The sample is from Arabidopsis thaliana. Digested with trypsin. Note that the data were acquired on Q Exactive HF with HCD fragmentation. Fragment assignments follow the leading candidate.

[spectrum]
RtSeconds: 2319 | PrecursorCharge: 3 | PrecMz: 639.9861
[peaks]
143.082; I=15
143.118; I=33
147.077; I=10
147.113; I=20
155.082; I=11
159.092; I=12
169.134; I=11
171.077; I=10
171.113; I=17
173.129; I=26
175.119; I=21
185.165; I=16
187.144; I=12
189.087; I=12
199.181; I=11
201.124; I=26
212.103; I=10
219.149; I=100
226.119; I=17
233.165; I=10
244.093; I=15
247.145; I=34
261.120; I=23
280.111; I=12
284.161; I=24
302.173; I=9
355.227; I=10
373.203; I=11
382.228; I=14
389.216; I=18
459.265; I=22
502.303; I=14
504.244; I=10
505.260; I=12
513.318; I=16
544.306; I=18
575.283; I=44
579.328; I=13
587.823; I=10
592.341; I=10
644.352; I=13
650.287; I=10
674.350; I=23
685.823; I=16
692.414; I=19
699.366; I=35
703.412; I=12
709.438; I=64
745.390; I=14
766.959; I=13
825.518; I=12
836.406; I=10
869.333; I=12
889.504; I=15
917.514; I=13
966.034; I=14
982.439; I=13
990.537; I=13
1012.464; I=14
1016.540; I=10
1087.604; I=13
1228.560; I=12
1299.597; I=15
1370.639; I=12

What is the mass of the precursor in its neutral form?
First m/z − 1.00728, then × 3: 1916.936 Da.

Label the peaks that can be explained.
- y1 +Q, 147.077
- y2 +N, 261.120
- y3 +K, 389.216
- y4 +L, 502.303
- y10, 1228.560
- y11 +A, 1299.597
- y12 +A, 1370.639
- y12^2, 685.823
- y15^2 +TSL, 836.406
- b2 +FV, 247.145
- y2-NH3, 244.093
- a2, 219.149
- internal TSL-H2O, 284.161
- internal TSL, 302.173

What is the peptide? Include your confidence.
FVTSLAADMDDHILKNQ
ID confidence: confident